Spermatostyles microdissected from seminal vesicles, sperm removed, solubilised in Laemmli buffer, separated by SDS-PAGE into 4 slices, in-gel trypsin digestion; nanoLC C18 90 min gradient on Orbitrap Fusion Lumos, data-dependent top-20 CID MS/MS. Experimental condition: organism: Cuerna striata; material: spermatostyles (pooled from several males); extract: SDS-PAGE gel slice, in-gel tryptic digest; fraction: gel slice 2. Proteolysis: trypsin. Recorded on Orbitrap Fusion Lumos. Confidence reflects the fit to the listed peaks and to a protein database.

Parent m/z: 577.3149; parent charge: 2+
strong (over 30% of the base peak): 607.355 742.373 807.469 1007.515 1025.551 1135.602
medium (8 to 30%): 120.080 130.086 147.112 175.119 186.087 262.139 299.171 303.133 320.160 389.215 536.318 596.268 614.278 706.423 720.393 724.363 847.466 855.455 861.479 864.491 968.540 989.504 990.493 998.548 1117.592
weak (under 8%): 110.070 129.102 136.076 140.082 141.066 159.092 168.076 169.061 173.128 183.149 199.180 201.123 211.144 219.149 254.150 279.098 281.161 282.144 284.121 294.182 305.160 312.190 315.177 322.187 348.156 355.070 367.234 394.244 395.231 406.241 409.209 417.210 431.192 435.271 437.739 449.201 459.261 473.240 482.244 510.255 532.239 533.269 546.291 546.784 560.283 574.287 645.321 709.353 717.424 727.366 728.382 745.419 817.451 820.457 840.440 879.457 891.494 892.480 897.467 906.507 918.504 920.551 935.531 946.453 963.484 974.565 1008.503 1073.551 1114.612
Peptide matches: unassigned
Precursor neutral mass: 1152.615 Da